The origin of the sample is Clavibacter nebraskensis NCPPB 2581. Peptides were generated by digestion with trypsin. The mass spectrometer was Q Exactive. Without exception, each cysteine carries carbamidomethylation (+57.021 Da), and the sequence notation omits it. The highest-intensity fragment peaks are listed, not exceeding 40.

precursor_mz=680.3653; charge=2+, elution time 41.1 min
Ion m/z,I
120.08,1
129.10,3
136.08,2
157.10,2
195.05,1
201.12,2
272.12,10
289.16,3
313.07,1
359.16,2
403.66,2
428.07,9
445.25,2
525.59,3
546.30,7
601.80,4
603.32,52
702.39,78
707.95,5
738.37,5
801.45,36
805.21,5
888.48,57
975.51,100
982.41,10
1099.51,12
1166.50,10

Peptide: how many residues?
Number of residues: 15.

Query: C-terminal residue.
R, that is, arginine.

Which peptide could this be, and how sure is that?
GVDISSVVGTGVGGR, probability 0.99

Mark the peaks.
289.16 y3
445.25 y5
546.30 y6
603.32 y7
702.39 y8
801.45 y9
888.48 y10
975.51 y11
157.10 b2
272.12 b3
129.10 a2
201.12 int. IS

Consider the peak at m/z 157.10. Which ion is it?
m/z 157.10, ion b2, the first 2 residues (GV), charge 1+.

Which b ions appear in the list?
b2 and b3.

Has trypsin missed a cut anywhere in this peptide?
No.

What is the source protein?
Dihydrolipoamide acetyltransferase component of pyruvate dehydrogenase complex (aceF, A0AAI8ZIH3), residues 190 to 204.